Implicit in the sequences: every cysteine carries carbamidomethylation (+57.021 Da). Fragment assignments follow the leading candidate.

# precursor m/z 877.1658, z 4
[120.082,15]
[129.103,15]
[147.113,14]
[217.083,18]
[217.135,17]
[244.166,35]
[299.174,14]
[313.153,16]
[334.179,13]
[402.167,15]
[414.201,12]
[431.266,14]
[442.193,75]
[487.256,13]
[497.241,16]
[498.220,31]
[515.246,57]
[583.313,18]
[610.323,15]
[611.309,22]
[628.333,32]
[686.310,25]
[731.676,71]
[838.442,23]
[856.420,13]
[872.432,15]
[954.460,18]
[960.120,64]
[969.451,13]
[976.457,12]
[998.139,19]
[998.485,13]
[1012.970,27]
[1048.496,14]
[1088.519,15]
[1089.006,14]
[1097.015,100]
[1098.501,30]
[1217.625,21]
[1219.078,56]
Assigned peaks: Imm-F at 120.082, y1-H2O at 129.103, y1 at 147.113, b2 at 217.083, y2 at 244.166, internal ANL at 299.174, internal PSQ at 313.153, b4 at 402.167, internal PSQE at 442.193, a5 at 487.256, b5-H2O at 497.241, b5-NH3 at 498.220, b5 at 515.246, b6-H2O at 610.323, b6-NH3 at 611.309, b6 at 628.333, y21+++ at 731.676, y8 at 838.442, y27+++ at 960.120, y18++ at 969.451, y19++ at 1012.970, y20++ at 1048.496, y21-NH3++ at 1088.519, y21++ at 1097.015, y23++ at 1219.078
Ranking:
- SEANLIPSQEPFPASDNSGETPQRN[+0.9840]GEGHTLPK (0.80)
Precursor neutral mass: 3504.634 Da

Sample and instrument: The sample was sourced from Homo sapiens. Experimental condition: method: Q Exactive, LC-MS/MS. Digestion: trypsin. Fragment ions were generated by HCD.